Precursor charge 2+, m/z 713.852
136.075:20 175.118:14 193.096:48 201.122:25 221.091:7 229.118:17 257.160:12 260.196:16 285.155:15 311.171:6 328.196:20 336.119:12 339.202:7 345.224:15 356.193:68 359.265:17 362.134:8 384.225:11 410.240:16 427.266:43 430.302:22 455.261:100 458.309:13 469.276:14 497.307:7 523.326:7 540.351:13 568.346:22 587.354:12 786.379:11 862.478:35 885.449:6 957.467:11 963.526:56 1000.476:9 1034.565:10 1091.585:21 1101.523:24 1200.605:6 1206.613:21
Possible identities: {"GYDGATFQEIAVR": "confident, 99%"}
Modifications: none
Theoretical neutral mass: 1425.6888 Da
Cleavages seen: 9 of 12
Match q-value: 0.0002
Species: Mycobacterium tuberculosis
Precursor neutral mass: 1425.689 Da
What each peak is: 963.526 (y8) | 193.096 (a2) | 862.478 (y7) | 1091.585 (y10) | 1206.613 (y11) | 328.196 (y3-NH3) | 136.075 (immonium Y) | 345.224 (y3) | 175.118 (y1) | 458.309 (y4) | 257.160 (y2-NH3) | 587.354 (y5) | 336.119 (b3) | 1034.565 (y9) | 221.091 (b2)

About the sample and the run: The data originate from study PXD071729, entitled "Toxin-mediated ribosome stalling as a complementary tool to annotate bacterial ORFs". Taxonomy: Mycobacterium tuberculosis H37Rv. Enzyme: trypsin. What were the spectra measured on? Orbitrap Eclipse.